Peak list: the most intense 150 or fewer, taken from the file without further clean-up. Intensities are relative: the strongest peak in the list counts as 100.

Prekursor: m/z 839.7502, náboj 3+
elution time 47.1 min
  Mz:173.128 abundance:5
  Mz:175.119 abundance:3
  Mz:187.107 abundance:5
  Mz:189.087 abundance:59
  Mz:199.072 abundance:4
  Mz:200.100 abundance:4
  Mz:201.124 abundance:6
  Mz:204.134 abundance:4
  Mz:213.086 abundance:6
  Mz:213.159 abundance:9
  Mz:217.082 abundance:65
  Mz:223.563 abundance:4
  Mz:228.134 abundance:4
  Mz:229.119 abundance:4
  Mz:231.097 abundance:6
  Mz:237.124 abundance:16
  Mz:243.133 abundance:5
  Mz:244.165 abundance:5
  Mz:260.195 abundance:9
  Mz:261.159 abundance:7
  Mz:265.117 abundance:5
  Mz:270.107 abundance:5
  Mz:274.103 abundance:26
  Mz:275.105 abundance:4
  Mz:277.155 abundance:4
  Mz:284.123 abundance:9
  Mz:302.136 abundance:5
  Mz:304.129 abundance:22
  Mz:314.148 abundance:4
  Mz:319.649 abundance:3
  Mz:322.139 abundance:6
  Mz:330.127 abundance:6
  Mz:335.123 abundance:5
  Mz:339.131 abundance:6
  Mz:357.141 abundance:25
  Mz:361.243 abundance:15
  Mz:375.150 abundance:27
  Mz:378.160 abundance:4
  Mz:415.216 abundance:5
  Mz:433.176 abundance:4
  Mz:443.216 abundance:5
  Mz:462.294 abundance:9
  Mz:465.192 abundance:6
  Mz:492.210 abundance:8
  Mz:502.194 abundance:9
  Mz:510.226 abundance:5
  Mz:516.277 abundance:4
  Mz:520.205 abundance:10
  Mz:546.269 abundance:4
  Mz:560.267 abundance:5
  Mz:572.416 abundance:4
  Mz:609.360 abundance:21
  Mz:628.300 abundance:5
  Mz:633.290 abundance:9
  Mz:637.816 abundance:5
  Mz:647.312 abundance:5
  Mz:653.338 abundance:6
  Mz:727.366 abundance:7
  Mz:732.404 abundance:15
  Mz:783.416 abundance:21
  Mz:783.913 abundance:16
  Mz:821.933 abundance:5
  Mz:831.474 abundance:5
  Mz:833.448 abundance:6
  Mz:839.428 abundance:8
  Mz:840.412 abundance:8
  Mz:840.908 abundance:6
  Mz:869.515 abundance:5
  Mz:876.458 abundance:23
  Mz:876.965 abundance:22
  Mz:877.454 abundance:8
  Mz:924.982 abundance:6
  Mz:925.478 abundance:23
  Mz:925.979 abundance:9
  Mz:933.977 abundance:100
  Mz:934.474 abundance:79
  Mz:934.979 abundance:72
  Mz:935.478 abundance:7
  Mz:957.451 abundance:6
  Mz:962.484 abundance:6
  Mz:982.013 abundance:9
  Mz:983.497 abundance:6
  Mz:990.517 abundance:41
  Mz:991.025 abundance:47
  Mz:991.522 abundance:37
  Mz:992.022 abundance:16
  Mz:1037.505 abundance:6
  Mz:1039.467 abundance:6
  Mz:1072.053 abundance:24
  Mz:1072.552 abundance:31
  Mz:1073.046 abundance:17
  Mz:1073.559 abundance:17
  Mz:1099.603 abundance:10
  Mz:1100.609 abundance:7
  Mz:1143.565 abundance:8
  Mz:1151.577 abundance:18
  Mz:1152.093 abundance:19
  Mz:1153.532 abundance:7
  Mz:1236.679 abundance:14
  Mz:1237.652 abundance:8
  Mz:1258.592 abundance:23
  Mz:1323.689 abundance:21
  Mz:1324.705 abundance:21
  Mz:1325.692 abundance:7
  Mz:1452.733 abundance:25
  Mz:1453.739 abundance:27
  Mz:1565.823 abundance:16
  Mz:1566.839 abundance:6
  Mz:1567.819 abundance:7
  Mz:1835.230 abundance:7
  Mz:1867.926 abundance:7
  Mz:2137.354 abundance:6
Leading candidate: SEGTYLN[Deamidated]SVIESHTEFIFTTIK [almost certain, 99%]
Modified residues: deamidation on N7
Elemental formula: C114H173N25O39
Precursor mass error: -1.4 ppm
Matched intensity: 72%
Cleavages seen: 15 of 21
Protein match: Isoleucine--tRNA ligase, cytoplasmic (IARS1, P41252)
Taxon: Homo sapiens
Stretches of unproven order: S1-E2, S8-V9, S12-H13, T14-E15, F16-I17, I21-K22
Annotated peaks: 933.98 = y16^2 | 934.47 = y16^2 iso1 | 934.98 = y16^2 iso2 | 217.08 = b2 | 189.09 = a2 | 991.03 = y17^2 iso1 | 990.52 = y17^2 | 991.52 = y17^2 iso2 | 1072.55 = y18^2 iso1 | 375.15 = b4 | 1453.74 = y12 iso1 | 274.10 = b3 | 357.14 = b4-H2O | 1452.73 = y12 | 1072.05 = y18^2 | 876.46 = y15^2 | 304.13 = int. GTY-H2O | 876.97 = y15^2 iso1 | 783.42 = y13^2 | 1323.69 = y11 | 609.36 = y5 | 1073.05 = y18^2 iso2 | 992.02 = y17^2 iso3 | 237.12 = int. TY-CO | 1565.82 = y13 | 783.91 = y13^2 iso1 | 361.24 = y3 | 520.21 = b5-H2O | 1099.60 = y9 | 284.12 = int. N[Deamidated]SV-H2O | 462.29 = y4 | 260.20 = y2 | 213.16 = int. VI | 982.01 = y17-NH3^2 | 633.29 = b6-H2O | 1100.61 = y9 iso1 | 935.48 = y16^2 iso3 | 261.16 = int. FI | 1566.84 = y13 iso1 | 322.14 = int. GTY | 231.10 = int. TE | 924.98 = y16-H2O^2 | 653.34 = y11-H2O^2 | 201.12 = int. LN[Deamidated]-CO | 213.09 = int. TE-H2O | 302.14 = int. N[Deamidated]SV | 415.22 = int. LN[Deamidated]SV | 265.12 = int. TY | 869.52 = y7 | 187.11 = int. SV | 243.13 = int. IE | 277.16 = int. YL | 199.07 = b2-H2O | 229.12 = int. LN[Deamidated] | 275.11 = b3 iso1

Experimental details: The sample derives from Homo sapiens. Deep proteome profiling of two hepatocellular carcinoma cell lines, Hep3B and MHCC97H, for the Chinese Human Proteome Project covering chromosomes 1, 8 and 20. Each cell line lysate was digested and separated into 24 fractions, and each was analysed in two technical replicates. Conditions of this sample: run type: fraction series; strain: Hep3B; material: cells; health: hepatocellular carcinoma; method: Q Exactive, data-dependent LC-MS/MS; fraction: fraction 11. Fragmentation | HCD.